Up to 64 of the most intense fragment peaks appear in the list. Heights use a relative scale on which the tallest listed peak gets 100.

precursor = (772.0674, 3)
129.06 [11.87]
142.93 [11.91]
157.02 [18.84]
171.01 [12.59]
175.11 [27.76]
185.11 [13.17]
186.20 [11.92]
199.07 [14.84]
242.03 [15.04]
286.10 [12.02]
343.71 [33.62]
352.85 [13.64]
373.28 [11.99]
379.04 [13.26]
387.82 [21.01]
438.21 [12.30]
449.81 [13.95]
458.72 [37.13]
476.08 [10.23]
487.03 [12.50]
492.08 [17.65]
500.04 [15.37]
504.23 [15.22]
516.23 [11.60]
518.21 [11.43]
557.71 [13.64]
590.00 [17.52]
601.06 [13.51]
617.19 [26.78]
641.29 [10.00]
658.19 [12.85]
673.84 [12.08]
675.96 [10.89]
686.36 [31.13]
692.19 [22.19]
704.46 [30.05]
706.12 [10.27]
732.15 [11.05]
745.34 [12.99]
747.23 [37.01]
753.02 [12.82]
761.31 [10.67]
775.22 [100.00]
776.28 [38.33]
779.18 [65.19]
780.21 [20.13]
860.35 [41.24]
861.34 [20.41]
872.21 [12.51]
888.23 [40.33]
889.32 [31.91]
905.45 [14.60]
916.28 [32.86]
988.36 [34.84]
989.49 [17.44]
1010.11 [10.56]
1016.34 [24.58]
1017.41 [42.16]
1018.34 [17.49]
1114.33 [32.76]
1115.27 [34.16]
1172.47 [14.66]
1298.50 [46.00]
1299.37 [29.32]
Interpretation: RTFVLSALQPSPTHSSSNTQR [high, 99%]
Formula: C98H160N32O33 | Calculated mass: 2313.1826 Da | Bond coverage: 13 of 20 | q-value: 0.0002 | Protein: Inter-alpha-trypsin inhibitor heavy chain H1 (ITIH1, P19827) | Position in protein: 641-661 | Order taken from the database: R1-V4, P10-S11, N18-Q20
Interpreted peaks: 129.06 is a1 | 157.02 is y1-H2O | 175.11 is y1 | 286.10 is y2-NH3 | 352.85 is b6++ | 458.72 is y8++ | 476.08 is a4 or y13+++ | 487.03 is b4-NH3 | 504.23 is b4 | 518.21 is y4 | 557.71 is y10++ or b10++ | 601.06 is y11++ or b11++ | 617.19 is b5 | 686.36 is y19+++ or b6-H2O | 692.19 is y6 | 704.46 is b6 | 761.31 is y14-H2O++ or y7-H2O | 775.22 is b7 | 776.28 is b7 iso1 | 779.18 is y7 | 780.21 is y7 iso1 | 888.23 is b8 | 916.28 is y8 | 1016.34 is b9 | 1017.41 is y9 | 1018.34 is y9 iso1 | 1114.33 is y10 | 1298.50 is y12 | 1299.37 is y12 iso1

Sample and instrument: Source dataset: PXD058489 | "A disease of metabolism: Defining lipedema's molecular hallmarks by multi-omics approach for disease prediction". The origin of the sample is Homo sapiens. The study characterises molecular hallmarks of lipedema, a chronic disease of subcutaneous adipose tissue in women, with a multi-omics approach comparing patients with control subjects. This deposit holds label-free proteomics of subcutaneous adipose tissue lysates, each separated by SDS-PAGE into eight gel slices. Sample details: run type: fraction series; material: subcutaneous adipose tissue; fraction: gel slice 1. The protein sample was treated with trypsin for digestion. Source instrument: Orbitrap Fusion Lumos. Fragments were measured at unit resolution, so match them within 0.5 m/z.